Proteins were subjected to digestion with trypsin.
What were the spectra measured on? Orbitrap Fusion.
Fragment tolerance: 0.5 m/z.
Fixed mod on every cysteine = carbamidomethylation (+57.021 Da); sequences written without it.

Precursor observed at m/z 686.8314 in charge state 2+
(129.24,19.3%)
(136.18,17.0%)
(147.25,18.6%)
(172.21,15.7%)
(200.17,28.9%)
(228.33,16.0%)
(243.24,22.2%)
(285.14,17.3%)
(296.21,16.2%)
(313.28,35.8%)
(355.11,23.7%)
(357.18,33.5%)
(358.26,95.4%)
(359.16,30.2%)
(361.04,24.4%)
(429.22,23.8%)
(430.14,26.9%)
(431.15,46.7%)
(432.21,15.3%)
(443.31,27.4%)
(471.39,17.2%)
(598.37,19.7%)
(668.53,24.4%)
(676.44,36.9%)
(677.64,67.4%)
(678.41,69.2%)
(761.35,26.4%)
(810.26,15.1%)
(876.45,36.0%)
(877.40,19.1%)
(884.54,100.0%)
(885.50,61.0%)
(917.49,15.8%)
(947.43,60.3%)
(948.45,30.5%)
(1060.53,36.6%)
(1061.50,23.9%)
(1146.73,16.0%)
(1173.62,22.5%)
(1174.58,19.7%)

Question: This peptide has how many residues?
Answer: Length: 12 residues.

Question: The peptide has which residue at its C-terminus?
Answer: Lysine, i.e. K.

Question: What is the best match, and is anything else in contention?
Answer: {"QALLADYGFSCK": "98%"}

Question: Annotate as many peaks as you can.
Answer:
ion	m/z
y1-H2O	129.24
immonium Y	136.18
y1	147.25
a2	172.21
b2	200.17
a3	285.14
b3-NH3	296.21
b3	313.28
y5	598.37
precursor-H2O++	677.64
y6	761.35
y7	876.45
y7 13C	877.40
y8	947.43
y8 13C	948.45
y9	1060.53
y9 13C	1061.50
y10	1173.62
y10 13C	1174.58

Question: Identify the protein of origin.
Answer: Histone-lysine N-methyltransferase ATXR2 (ATXR2, Q5PP37), residues 451 to 462; number of other genes with the same peptide: 3.

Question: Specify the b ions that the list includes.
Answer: b2 and b3.